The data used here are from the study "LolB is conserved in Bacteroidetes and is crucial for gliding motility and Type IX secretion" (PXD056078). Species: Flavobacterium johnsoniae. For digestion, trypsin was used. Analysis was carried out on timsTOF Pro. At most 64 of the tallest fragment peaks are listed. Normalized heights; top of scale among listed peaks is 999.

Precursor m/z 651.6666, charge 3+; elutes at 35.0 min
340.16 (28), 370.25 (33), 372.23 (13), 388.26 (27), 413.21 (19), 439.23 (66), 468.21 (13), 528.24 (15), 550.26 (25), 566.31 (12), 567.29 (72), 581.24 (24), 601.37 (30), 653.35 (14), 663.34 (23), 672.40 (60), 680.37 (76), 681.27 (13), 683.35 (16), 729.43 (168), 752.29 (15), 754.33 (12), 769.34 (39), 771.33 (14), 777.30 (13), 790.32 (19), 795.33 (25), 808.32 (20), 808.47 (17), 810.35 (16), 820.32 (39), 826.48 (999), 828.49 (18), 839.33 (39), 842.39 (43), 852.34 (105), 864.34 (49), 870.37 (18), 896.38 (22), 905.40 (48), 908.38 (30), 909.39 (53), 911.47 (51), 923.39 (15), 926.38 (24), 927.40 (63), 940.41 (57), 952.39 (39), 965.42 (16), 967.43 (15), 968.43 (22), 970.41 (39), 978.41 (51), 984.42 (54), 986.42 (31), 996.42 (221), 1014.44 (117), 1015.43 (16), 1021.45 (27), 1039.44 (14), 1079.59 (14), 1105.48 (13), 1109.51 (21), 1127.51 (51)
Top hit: VTGTITDGTGSLPGANVQIK + an aluminium ion in place of three protons (+23.958 Da) (site open) (40%) / none of these (60%)
Fragment assignments:
mz,ion
340.16,int PGAN
370.25,y3-H2O
388.26,y3
439.23,int PGANV
567.29,int PGANVQ
601.37,y5
672.40,y6
729.43,y7
769.34,b8
826.48,y8
842.39,a9
870.37,b9
909.39,b10-H2O
927.40,b10
996.42,b11-H2O
1014.44,b11
1109.51,b12-H2O
1127.51,b12